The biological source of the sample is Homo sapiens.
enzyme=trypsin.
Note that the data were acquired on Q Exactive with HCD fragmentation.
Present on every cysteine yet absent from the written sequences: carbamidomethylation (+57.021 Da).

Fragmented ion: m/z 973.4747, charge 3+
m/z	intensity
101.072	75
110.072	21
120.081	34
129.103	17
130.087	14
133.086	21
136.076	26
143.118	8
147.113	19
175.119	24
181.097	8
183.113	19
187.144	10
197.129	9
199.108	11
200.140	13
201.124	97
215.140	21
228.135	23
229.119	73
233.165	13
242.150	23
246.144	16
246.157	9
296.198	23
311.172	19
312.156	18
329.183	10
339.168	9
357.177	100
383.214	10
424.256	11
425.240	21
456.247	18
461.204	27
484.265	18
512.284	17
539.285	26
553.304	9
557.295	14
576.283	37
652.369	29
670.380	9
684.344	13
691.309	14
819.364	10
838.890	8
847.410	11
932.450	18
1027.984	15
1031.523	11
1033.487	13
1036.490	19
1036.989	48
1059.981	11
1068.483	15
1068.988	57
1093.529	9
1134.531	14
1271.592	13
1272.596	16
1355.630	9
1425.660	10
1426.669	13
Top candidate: DLQVTLIPTFDSVAM(ox)HTWYAETHAR
Confidence in the match: 0.99
Modified residues: oxidation on M15
Formula: C131H196N34O40S
Matched intensity: 65%
Bond coverage: 15 of 24
Protein: Microtubule-associated protein 1S (MAP1S, Q66K74)
Protein positions: 1006-1030
Taxon: Homo sapiens
Observed mass: 2917.402 Da
Marked peaks: 175.119 y1 +R | 246.157 y2 +A | 383.214 y3 +H | 484.265 y4 +T | 684.344 y6 +AE | 847.410 y7 +Y | 1033.487 y8 +W | 1134.531 y9 +T | 1271.592 y10 +H | 1068.483 y18 2+ | 229.119 b2 +DL | 357.177 b3 +Q | 456.247 b4 +V | 557.295 b5 +T | 670.380 b6 +L | 1425.660 y12-CH4SO | 1036.490 y18-CH4SO 2+ | 1059.981 y18-NH3 2+ | 339.168 b3-H2O | 539.285 b5-H2O | 652.369 b6-H2O | 201.124 a2 | 329.183 a3 | 181.097 int PT-H2O | 187.144 int TL-CO | 197.129 int TL-H2O | 199.108 int PT | 200.140 int QV-CO | 215.140 int TL | 228.135 int QV | 242.150 int LQ | 461.204 int PTFD | 101.072 imm. Q | 110.072 imm. H | 120.081 imm. F | 136.076 imm. Y | 1272.596 y10 isotope | 1426.669 y12-CH4SO isotope